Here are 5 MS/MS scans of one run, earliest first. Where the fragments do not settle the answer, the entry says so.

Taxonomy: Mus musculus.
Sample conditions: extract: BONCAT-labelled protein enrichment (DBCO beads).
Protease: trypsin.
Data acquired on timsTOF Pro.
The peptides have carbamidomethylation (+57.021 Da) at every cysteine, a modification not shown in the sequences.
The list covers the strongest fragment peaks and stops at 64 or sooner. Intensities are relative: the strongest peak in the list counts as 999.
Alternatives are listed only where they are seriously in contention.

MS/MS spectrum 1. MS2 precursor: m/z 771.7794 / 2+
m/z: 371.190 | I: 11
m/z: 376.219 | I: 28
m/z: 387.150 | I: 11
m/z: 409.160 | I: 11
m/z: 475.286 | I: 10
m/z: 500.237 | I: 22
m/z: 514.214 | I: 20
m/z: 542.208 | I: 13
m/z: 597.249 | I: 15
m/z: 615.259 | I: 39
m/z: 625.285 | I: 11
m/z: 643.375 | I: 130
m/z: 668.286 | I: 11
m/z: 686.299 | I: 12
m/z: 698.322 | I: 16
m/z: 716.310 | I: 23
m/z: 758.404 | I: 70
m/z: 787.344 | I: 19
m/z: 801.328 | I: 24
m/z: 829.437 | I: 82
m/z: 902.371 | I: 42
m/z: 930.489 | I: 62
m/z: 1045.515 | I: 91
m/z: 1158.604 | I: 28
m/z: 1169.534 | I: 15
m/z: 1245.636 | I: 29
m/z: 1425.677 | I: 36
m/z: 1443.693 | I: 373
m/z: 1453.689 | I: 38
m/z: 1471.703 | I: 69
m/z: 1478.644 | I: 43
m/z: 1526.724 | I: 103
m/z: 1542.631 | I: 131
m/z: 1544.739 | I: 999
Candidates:
* TM(ox)CECM(ox)SCYLR (prob. 0.60)
Precursor neutral mass: 1541.544 Da
Fragment matches:
- y5, 698.322

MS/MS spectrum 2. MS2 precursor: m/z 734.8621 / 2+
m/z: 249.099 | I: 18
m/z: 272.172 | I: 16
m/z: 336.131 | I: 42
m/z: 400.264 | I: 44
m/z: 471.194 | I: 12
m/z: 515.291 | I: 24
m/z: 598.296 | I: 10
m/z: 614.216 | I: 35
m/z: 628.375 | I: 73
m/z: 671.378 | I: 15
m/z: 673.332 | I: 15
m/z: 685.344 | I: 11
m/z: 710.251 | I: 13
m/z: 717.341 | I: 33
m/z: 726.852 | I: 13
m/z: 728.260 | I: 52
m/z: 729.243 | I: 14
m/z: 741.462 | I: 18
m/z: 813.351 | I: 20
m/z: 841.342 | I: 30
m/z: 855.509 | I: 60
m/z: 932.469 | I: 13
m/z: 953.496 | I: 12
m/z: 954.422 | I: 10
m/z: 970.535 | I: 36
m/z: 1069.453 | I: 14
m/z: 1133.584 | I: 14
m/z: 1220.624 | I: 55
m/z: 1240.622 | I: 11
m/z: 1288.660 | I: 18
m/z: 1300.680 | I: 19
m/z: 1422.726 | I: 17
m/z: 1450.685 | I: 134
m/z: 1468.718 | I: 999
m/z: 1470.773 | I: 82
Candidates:
* (pyro)-QHSYDNILDKPR (prob. 0.99)
Protein match: Glutamate receptor ionotropic, NMDA 2A (Grin2a, P35436); Organism: Mus musculus; Precursor neutral mass: 1467.710 Da; Residues whose order the peaks leave open: Q1-H2, P11-R12
Fragment matches:
- y2, 272.172
- y3, 400.264
- y4, 515.291
- y5, 628.375
- y6, 741.462
- y7, 855.509
- y8, 970.535
- y9, 1133.584
- y10, 1220.624
- b2, 249.099
- b3, 336.131
- b5, 614.216
- b6, 728.260
- b7, 841.342
- b8, 954.422
- b9, 1069.453
- y8-NH3, 953.496
- b6-H2O, 710.251
- a7, 813.351
- p, 1468.718

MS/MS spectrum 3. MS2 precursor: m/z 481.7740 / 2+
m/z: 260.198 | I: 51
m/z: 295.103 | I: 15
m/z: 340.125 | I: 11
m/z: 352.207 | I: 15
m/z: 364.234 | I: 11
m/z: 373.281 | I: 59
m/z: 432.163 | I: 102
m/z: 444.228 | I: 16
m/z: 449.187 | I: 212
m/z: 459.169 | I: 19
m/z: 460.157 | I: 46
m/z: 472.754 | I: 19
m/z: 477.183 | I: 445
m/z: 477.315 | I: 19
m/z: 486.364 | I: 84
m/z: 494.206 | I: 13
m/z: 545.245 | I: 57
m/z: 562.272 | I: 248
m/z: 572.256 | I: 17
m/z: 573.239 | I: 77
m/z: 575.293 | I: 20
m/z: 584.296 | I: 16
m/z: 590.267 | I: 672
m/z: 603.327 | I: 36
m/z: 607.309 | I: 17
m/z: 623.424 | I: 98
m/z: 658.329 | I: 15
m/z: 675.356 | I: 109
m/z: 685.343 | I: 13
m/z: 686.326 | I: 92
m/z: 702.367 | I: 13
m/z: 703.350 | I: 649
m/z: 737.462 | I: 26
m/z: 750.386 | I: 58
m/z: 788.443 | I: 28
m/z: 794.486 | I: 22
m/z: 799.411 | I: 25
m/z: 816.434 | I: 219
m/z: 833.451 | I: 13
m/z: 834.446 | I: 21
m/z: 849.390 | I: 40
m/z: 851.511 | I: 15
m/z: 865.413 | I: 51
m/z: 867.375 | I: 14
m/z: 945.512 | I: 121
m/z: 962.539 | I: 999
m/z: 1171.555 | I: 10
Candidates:
* (pyro)-QGGNHLILK (prob. 0.99)
Protein match: SH3 and multiple ankyrin repeat domains protein 2 (Shank2, Q80Z38); Organism: Mus musculus; Precursor neutral mass: 961.533 Da; Residues whose order the peaks leave open: none
Fragment matches:
- y2, 260.198
- y3, 373.281
- y4, 486.364
- y5, 623.424
- y6, 737.462
- y7, 794.486
- y8, 851.511
- b4, 340.125
- b5, 477.183
- b6, 590.267
- b7, 703.350
- b8, 816.434
- b5-H2O, 459.169
- b5-NH3, 460.157
- b6-H2O, 572.256
- b6-NH3, 573.239
- b7-H2O, 685.343
- b7-NH3, 686.326
- b8-NH3, 799.411
- a5, 449.187
- a6, 562.272
- a7, 675.356
- a8, 788.443
- p, 962.539
- int HLI, 364.234
- int HLIL, 477.315

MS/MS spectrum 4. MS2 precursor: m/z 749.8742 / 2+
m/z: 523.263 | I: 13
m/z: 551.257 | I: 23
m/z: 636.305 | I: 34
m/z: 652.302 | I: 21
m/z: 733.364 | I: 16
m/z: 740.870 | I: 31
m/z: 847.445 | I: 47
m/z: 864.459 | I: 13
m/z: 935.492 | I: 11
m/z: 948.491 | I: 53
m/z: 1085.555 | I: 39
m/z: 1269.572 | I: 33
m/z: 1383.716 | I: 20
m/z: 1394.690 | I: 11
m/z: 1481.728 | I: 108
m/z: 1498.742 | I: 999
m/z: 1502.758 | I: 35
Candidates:
* DLNAHTVLAASCAR (prob. 0.90)
Protein match: Protein THEM6 (Them6, Q80ZW2); Organism: Mus musculus; Precursor neutral mass: 1497.734 Da; Residues whose order the peaks leave open: L2-A4, V7-L8, A10-R14
Fragment matches:
- y8, 847.445
- y9, 948.491
- y10, 1085.555
- y13, 1383.716
- b5, 551.257
- b6, 652.302
- b8, 864.459
- b9, 935.492
- b7-H2O, 733.364
- a5, 523.263
- p-H2O 2+, 740.870
- p, 1498.742

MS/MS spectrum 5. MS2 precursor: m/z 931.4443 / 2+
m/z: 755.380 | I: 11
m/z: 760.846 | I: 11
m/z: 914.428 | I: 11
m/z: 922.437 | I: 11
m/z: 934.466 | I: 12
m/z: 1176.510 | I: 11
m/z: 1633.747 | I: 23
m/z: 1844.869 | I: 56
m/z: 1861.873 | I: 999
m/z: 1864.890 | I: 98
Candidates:
* EVLSGVTSHGLSCEVCK (prob. 0.60)
Precursor neutral mass: 1860.874 Da
Fragment matches:
- y10, 1176.510
- y14 2+, 760.846
- y15, 1633.747
- b8-H2O, 755.380
- p-H2O 2+, 922.437
- p, 1861.873